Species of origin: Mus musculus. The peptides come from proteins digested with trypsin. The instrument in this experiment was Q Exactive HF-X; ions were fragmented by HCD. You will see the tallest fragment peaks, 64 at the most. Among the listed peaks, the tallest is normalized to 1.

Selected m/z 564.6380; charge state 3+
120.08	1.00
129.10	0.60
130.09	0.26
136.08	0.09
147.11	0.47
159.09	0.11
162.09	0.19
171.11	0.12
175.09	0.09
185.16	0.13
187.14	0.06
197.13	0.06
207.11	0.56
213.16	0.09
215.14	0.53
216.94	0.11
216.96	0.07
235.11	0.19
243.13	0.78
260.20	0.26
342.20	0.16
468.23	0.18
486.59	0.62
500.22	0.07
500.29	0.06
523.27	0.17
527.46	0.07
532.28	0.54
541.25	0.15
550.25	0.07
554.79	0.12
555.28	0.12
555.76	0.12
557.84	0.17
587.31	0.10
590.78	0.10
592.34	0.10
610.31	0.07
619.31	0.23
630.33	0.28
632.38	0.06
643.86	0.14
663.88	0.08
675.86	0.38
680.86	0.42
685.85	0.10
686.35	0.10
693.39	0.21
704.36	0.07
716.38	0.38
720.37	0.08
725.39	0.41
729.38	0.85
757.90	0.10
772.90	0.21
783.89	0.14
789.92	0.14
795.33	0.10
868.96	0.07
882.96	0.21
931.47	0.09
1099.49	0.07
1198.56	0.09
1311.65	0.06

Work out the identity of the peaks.
- 147.11: y1
- 632.38: y6
- 554.79: y10²⁺
- 619.31: y11²⁺
- 675.86: y12²⁺
- 725.39: y13²⁺
- 789.92: y14²⁺
- 243.13: b2
- 342.20: b3
- 129.10: y1-H2O
- 130.09: y1-NH3
- 587.31: y11-CH4SO²⁺
- 610.31: y11-H2O²⁺
- 643.86: y12-CH4SO²⁺
- 693.39: y13-CH4SO²⁺
- 716.38: y13-H2O²⁺
- 215.14: a2

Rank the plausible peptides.
IEVIEIM(ox)TDRGSGKK
P(correct): 99%

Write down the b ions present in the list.
b2 and b3.

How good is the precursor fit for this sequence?
Against the calculated m/z of 564.6381, the error is -0.1 ppm.